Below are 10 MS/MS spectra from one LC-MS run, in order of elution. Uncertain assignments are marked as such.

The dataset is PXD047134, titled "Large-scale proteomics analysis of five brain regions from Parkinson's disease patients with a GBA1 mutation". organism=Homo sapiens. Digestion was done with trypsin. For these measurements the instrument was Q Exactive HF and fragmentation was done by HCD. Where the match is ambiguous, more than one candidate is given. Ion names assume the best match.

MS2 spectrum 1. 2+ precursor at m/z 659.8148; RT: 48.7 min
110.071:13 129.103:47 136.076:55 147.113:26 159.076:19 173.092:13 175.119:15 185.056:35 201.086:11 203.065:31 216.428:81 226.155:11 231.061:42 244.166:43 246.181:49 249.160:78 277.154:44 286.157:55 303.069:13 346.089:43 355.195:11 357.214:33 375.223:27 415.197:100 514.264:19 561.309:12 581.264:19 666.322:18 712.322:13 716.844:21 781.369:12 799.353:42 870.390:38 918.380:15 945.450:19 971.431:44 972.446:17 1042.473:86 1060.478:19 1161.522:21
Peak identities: 175.119 y1, 712.322 y6, 799.353 y7, 870.390 y8, 971.431 y9, 1042.473 y10, 277.154 b2, 249.160 a2, 357.214 internal-LATA, 110.071 H immonium, 136.076 Y immonium
Shortlist: {"YLATASTMD(-18.01)HAR": "tentative", "YLATAST(-18.01)MDHAR": "doubtful"}
From protein: Myelin basic protein (MBP, P02686); Location: 148-159; Neutral mass: 1317.615 Da

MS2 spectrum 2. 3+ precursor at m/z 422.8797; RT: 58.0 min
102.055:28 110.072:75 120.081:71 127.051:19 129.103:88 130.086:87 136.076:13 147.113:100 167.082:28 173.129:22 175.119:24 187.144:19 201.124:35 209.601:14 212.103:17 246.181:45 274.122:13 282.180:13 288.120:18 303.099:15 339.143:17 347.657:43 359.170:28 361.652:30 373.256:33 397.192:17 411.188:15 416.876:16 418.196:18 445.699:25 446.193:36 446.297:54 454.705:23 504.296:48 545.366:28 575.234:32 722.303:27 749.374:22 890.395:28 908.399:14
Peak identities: none
Shortlist: no reliable match
Neutral mass: 1265.617 Da

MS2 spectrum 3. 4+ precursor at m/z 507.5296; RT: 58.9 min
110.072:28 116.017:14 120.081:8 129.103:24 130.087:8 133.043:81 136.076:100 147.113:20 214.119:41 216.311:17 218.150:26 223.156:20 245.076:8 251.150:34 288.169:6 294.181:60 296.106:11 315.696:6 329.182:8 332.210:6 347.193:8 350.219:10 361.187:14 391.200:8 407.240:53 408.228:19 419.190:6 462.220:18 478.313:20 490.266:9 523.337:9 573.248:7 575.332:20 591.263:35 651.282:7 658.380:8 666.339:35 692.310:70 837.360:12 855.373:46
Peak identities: none
Shortlist: none found
Neutral mass: 2026.089 Da

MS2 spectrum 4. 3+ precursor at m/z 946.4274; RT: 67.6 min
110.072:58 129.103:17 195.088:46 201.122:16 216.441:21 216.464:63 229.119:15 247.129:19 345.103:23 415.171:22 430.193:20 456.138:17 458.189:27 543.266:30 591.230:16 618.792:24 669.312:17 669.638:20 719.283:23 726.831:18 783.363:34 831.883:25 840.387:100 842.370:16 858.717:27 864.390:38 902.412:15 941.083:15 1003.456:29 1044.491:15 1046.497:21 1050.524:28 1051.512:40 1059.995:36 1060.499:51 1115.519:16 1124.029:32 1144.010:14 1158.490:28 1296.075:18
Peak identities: 247.129 y2, 591.230 y6, 719.283 y7, 1158.490 y11, 195.088 b2, 415.171 b4, 543.266 b5, 842.370 b8, 618.792 b11 2+, 669.312 b12 2+, 726.831 b13 2+, 783.363 b14 2+, 840.387 b15 2+, 1003.456 b18 2+, 1059.995 b19 2+, 1124.029 b20 2+, 1296.075 b24 2+, 229.119 y2-H2O, 831.883 b15-NH3 2+, 1115.519 b20-NH3 2+, 1144.010 b21-NH3 2+, 345.103 internal-GGDD, 110.072 H immonium, 1060.499 b19 2+ iso1
Shortlist: {"HGGYKPSDEHKTDLNPDNLQGGDDLD": "confident"}
Formula: C118H177N35O47; From protein: Creatine kinase B-type (CKB, P12277); Location: 97-122; Neutral mass: 2836.260 Da; Order not shown by the fragments: H1-G2, G3-Y4, P6-D8, E9-K11, P16-N18, G21-D24, L25-D26

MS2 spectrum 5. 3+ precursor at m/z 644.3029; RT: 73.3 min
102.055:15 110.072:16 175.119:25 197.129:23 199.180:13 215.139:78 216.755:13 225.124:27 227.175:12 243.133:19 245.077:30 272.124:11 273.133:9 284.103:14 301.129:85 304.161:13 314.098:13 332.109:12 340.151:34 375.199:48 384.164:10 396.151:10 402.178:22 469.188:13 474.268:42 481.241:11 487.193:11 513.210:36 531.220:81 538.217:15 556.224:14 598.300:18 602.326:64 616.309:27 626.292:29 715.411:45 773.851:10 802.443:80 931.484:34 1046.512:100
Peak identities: none
Shortlist: unidentified
Neutral mass: 1929.887 Da

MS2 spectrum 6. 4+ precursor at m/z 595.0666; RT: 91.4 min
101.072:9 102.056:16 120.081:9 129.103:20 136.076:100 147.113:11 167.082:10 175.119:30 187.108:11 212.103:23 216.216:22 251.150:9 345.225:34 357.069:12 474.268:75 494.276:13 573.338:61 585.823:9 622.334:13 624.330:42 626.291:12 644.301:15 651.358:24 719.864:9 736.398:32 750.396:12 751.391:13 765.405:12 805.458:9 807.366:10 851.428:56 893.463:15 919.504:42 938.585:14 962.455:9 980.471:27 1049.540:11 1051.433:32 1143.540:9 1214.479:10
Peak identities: 175.119 y1, 651.358 y5, 765.405 y6, 893.463 y7, 1049.540 y9, 624.330 y11 2+, 805.458 b7, 919.504 b8, 101.072 Q immonium, 102.056 E immonium, 120.081 F immonium
Shortlist: {"STAR(+28.03)FTLNPNPTGVQNPHIER": "doubtful"}
Neutral mass: 2376.237 Da

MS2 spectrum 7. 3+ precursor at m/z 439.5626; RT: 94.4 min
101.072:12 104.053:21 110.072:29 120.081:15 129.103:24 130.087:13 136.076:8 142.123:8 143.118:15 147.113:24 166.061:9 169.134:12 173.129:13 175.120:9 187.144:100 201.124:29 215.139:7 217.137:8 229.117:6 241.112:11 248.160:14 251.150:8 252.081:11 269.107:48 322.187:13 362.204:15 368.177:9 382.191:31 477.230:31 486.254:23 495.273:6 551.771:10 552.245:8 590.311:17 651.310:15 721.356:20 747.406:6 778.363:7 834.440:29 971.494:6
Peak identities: 147.113 y1, 248.160 y2, 362.204 y3, 477.230 y4, 590.311 y5, 721.356 y6, 834.440 y7, 971.494 y8, 486.254 y8 2+, 551.771 y9 2+, 215.139 b2, 129.103 y1-H2O, 130.087 y1-NH3, 187.144 a2, 201.124 internal-IN(+0.98)-CO, 229.117 internal-IN(+0.98), 241.112 internal-MH-CO, 251.150 internal-HL, 269.107 internal-MH, 382.191 internal-IMH, 495.273 internal-IMHL, 104.053 M immonium, 110.072 H immonium
Shortlist: {"TIMHLMIN(+0.98)NTK": "fairly confident", "TIMHLMINN(+0.98)TK": "doubtful"}
Formula: C56H97N15O17S2; Neutral mass: 1315.666 Da; Order not shown by the fragments: T1-I2

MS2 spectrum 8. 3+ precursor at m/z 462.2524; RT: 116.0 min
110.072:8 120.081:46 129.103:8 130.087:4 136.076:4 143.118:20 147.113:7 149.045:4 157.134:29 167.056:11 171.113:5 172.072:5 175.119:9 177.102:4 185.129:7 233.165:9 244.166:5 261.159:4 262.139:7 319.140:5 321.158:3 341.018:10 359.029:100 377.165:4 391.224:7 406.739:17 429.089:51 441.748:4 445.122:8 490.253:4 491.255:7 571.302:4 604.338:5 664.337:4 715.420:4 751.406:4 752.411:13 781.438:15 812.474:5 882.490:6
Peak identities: 147.113 y1, 321.158 y3, 571.302 y5, 781.438 y7, 391.224 y7 2+, 882.490 y8, 441.748 y8 2+, 185.129 b2, 129.103 y1-H2O, 130.087 y1-NH3, 157.134 a2, 319.140 internal-NGF, 110.072 H immonium, 120.081 F immonium
Shortlist: {"ALNGFTPLHIACK": "fairly confident"}
Formula: C63H101N17O16S; Neutral mass: 1383.735 Da; Order not shown by the fragments: A1-L2, N3-F5, P7-L8, H9-I10, A11-C12

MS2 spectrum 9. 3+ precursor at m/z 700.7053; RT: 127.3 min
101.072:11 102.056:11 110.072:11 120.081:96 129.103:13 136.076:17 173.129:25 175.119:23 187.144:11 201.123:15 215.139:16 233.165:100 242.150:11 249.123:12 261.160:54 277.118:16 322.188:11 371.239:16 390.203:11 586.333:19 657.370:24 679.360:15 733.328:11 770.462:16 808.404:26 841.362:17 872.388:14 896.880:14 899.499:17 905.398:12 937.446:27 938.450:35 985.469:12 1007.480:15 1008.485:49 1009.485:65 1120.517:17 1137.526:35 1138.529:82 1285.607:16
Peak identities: 175.119 y1, 371.239 y3, 586.333 y5, 657.370 y6, 770.462 y7, 899.499 y8, 872.388 b9, 985.469 b10, 101.072 Q immonium, 102.056 E immonium, 110.072 H immonium, 136.076 Y immonium
Shortlist: {"GSEHVAYGAITLELASQPVR via the M+2 peak": "fairly confident"}
Formula: C92H148N26O30; From protein: Metabotropic glutamate receptor 3 (GRM3, Q14832); Location: 312-331; Neutral mass: 2099.094 Da (M+2 peak); Order not shown by the fragments: G1-A9, T11-L12, S16-Q17, P18-V19

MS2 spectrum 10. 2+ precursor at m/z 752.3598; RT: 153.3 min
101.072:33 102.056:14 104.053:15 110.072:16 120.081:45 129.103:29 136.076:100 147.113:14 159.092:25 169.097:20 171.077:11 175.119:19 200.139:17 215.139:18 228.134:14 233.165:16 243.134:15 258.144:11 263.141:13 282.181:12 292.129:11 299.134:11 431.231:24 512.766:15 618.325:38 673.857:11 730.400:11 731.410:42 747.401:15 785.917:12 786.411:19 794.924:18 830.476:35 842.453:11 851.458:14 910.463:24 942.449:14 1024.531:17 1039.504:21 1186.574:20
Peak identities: 263.141 y2, 431.231 y4, 243.134 b2, 942.449 b8, 102.056 a1, 215.139 a2, 101.072 Q immonium, 104.053 M immonium
Shortlist: {"EIEIAEQEMPALM": "tentative"}
Neutral mass: 1502.705 Da